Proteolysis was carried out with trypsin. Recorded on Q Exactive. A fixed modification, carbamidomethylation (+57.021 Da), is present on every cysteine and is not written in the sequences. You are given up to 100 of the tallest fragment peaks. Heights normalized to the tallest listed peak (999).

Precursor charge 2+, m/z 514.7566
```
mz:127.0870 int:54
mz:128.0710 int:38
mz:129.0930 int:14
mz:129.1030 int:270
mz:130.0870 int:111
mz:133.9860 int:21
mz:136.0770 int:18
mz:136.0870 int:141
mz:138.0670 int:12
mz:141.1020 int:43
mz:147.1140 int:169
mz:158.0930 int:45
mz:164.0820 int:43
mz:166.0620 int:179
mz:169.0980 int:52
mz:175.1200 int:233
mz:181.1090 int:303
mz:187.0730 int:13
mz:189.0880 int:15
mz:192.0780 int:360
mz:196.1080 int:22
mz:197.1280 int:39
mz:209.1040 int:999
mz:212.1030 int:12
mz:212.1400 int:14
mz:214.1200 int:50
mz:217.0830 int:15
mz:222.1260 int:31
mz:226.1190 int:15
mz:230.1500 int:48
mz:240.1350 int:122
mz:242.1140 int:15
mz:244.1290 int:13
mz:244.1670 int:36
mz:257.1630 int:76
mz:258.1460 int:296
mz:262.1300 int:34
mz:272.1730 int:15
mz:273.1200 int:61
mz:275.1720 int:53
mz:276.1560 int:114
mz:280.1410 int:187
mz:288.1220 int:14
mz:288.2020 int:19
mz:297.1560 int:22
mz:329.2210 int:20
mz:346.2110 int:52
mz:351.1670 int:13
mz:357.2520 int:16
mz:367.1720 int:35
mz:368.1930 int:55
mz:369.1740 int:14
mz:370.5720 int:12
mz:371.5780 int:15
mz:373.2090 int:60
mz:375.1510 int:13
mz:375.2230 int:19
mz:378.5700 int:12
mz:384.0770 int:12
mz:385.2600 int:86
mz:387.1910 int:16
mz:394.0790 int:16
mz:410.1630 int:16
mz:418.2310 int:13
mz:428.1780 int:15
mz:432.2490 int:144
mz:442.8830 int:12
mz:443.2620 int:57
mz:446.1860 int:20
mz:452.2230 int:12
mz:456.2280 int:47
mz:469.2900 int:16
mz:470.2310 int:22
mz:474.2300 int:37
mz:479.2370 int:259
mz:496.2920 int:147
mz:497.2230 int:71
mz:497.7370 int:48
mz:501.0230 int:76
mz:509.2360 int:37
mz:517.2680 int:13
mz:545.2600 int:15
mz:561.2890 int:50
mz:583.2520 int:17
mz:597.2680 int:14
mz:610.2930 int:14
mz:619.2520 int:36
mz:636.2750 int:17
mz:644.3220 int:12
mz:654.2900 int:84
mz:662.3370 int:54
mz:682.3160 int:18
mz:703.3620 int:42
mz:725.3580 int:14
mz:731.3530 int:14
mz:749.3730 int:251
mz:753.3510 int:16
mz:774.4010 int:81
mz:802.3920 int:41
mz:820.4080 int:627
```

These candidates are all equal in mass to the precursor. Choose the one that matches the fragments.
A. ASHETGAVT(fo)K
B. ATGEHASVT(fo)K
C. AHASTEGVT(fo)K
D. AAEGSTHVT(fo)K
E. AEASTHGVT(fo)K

Answer: C, AHASTEGVT(fo)K. Count the b and y ions that match: 7 for A, 6 for B, 15 for C, 6 for D and 8 for E.

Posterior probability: 90%
Ion assignments:
129.1030  y1-H2O
130.0870  y1-NH3
147.1140  y1
181.1090  a2
187.0730  internal EG
189.0880  internal ST
209.1040  b2
258.1460  y2-H2O
262.1300  b3-H2O
276.1560  y2
280.1410  b3
288.1220  internal TEG
367.1720  b4
375.1510  internal STEG
375.2230  y3
387.1910  internal TEGV
432.2490  y4
470.2310  y9-H2O^2+
479.2370  y9^2+
561.2890  y5
597.2680  b6
636.2750  b7-H2O
644.3220  y6-H2O
654.2900  b7
662.3370  y6
725.3580  a8
731.3530  y7-H2O
749.3730  y7
753.3510  b8
802.3920  y8-H2O
820.4080  y8